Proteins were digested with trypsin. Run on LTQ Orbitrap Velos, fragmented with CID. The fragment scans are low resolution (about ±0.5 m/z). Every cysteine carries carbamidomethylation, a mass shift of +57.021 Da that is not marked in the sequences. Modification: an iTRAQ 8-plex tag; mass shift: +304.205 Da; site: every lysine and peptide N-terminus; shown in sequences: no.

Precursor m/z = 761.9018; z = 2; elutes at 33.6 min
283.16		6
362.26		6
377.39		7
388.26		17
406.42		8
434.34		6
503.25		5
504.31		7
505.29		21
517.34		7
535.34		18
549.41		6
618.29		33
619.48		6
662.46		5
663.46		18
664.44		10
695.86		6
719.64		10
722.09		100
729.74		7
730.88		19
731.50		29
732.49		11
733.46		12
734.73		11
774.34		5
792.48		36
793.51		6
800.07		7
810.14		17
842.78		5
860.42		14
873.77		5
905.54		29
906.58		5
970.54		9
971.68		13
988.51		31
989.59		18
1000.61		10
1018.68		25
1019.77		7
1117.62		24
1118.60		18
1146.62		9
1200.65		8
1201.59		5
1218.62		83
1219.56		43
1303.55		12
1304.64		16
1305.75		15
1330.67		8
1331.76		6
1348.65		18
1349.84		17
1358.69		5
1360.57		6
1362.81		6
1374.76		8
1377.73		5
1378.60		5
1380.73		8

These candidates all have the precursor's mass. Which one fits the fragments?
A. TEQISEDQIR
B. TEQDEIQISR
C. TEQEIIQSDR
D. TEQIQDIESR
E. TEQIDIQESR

Option: C; peptide: TEQEIIQSDR.

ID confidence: confident
Interpreted peaks: 792.48 b4, 618.29 y5, 988.51 y8, 905.54 b5, 731.50 y6, 1018.68 b6, 1117.62 y9, 505.29 y4, 1348.65 b9, 989.59 y8 isotope, 663.46 b3, 535.34 b2, 1118.60 y9 isotope, 1349.84 b9 isotope, 860.42 y7, 732.49 y6 isotope, 1000.61 b6-H2O, 664.44 b3 isotope, 970.54 y8-H2O, 1146.62 b7, 406.42 b1, 1330.67 b9-H2O, 1019.77 b6 isotope, 377.39 y3, 517.34 b2-H2O, 793.51 b4 isotope, 619.48 y5 isotope, 906.58 b5 isotope, 774.34 b4-H2O